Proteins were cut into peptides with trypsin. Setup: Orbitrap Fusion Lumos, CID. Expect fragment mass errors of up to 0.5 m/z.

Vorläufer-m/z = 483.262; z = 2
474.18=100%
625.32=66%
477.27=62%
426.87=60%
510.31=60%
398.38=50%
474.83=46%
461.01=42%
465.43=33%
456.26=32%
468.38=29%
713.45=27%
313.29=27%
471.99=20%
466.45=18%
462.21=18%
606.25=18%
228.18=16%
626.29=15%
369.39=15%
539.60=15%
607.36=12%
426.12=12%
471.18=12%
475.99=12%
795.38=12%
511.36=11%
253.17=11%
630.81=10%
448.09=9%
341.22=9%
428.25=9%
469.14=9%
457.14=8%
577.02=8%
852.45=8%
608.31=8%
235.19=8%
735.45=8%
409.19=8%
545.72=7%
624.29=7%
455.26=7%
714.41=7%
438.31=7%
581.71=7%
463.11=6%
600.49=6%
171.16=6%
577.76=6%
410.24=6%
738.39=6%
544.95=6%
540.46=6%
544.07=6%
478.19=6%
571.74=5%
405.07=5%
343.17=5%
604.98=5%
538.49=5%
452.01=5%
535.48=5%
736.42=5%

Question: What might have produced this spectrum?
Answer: LGGLDTRPH
P(correct): 99%

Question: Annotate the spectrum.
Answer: b2 (171.16) | b3 (228.18) | y2-H2O (235.19) | y2 (253.17) | y5(2+) or a4 (313.29) | b4 (341.22) | y7(2+) (398.38) | y3 (409.19) | y8(2+) (426.87) | a5 (428.25) | b5-H2O (438.31) | b5 (456.26) | b5 13C (457.14) | parent-H2O(2+) (474.18) | y4 (510.31) | y4 13C (511.36) | y5 (625.32) | y5 13C (626.29) | b7 (713.45) | b7 13C (714.41) | y6 (738.39) | y7 (795.38) | y8 (852.45)

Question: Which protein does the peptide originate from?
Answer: Vacuolar protein sorting-associated protein 52 homolog (Vps52, Q8C754), residues 499 to 507.

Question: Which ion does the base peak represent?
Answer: Peak m/z 474.18 -> parent-H2O(2+): the whole peptide after loss of water.

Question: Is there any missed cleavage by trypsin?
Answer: None present.